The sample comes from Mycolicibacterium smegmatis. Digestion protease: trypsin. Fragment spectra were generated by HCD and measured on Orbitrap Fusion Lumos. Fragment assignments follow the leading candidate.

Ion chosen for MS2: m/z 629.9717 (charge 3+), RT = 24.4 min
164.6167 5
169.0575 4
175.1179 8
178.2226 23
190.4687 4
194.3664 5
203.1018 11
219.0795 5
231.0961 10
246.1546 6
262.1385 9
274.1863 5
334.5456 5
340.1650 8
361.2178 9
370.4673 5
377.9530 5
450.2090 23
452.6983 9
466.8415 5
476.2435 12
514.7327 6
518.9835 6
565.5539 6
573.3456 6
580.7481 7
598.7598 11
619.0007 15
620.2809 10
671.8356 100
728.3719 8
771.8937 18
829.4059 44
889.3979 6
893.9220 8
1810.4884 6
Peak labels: y1 +R 175.1179 | y4 +IRE 573.3456 | y12++ 671.8356 | y13++ +L 728.3719 | y14++ +S 771.8937 | y15++ +D 829.4059 | y16++ +E 893.9220 | b2 +TE 231.0961 | a2 203.1018
Matches:
  TEDSLPNAEAGTEIRER: probable
Modified residues: none
Formula: C76H126N24O32
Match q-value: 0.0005
Source protein: Integral membrane protein (MSMEG_4209, A0QZZ8)
Residues the ladder does not order: P6-E13, I14-E16